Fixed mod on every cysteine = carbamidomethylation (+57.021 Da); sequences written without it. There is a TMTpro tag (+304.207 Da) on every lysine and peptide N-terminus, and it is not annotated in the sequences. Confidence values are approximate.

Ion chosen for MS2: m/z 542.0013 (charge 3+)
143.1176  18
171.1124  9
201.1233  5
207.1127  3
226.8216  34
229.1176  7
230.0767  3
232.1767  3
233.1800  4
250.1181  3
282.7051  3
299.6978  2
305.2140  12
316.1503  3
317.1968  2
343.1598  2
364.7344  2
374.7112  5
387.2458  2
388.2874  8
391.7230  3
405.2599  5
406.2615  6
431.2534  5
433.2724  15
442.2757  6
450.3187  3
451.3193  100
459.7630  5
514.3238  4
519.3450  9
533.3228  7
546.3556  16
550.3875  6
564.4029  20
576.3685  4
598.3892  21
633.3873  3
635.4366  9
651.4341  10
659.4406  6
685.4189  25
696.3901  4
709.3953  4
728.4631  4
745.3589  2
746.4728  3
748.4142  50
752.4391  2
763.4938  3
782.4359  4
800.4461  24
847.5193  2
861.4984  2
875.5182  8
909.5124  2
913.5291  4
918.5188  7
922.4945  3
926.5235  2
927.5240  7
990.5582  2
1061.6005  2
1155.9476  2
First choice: TLGGDLGAAIK
Probability correct: 99%
Modifications: only the fixed ones
Theoretical neutral mass: 1622.9853 Da
Share of listed intensity explained: 42%
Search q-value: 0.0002
Peak annotations: y1 at 451.32; y2 at 564.40; y2++ at 282.71; y3 at 635.44; y5 at 763.49; b1 at 406.26; b2 at 519.35; b3 at 576.37; b4 at 633.39; b5 at 748.41; b6 at 861.50; b7 at 918.52; y5-NH3 at 746.47; GGD internal at 230.08; LGGD internal at 343.16; cleaved tag at 305.21

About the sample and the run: Digestion enzyme: trypsin. The data come from Orbitrap Fusion Lumos.